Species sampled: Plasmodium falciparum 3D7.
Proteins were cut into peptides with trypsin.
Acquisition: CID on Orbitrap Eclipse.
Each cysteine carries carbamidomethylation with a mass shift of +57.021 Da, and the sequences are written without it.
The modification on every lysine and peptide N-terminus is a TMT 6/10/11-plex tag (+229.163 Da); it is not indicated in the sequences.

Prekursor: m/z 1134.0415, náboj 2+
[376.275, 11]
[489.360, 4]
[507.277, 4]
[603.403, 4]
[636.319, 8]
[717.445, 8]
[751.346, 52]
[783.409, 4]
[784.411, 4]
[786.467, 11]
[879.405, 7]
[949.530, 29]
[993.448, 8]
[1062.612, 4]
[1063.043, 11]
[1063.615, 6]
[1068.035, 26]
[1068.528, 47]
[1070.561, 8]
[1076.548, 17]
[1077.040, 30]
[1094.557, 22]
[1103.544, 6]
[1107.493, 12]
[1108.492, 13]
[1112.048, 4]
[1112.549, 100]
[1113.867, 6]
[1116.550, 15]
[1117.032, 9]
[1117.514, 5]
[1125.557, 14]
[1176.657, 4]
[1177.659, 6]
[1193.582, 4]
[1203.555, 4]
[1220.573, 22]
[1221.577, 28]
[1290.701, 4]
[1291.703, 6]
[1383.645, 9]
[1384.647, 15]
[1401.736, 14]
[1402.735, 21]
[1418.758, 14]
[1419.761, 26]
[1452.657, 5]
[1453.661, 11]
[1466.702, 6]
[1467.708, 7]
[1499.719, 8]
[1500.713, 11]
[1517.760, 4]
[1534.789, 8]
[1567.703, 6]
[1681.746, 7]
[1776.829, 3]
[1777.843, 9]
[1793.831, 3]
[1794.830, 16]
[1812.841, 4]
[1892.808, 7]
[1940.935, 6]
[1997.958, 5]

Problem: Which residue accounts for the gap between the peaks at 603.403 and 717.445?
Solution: The distance between the peaks is 114.042, which fits the residue mass of asparagine (N), 114.043.

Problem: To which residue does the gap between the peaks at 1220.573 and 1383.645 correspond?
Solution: Gap of 163.072 observed, consistent with residue mass 163.063 for tyrosine (Y).

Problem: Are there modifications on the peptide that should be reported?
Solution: Yes, this peptide has phosphorylation on S10.

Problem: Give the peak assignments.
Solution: y(1) 376.275 | y(2) 489.360 | y(3) 603.403 | y(4) 717.445 | b(2) 507.277 | b(3) 636.319 | b(4) 751.346 | b(5) 879.405 | b(6) 993.448 | b(7) 1107.493 | b(8) 1220.573 | b(9) 1383.645 | y(5)-H3PO4 786.467 | y(6)-H3PO4 949.530 | y(7)-H3PO4 1062.612 | y(8)-H3PO4 1176.657 | y(9)-H3PO4 1290.701 | y(10)-H3PO4 1418.758 | y(10)-NH3 1499.719 | b(8)-NH3 1203.555 | b(10)-H3PO4 1452.657 | b(13)-H3PO4 1793.831 | b(7) M+1 1108.492 | y(8)-H3PO4 M+1 1177.659 | b(8) M+1 1221.577 | b(9) M+1 1384.647 | y(10)-NH3 M+1 1500.713

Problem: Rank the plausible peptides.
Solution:
* YNEDQNNIYS[Phospho]NNIK, 0.99

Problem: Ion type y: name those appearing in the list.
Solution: y1, y2, y3 and y4.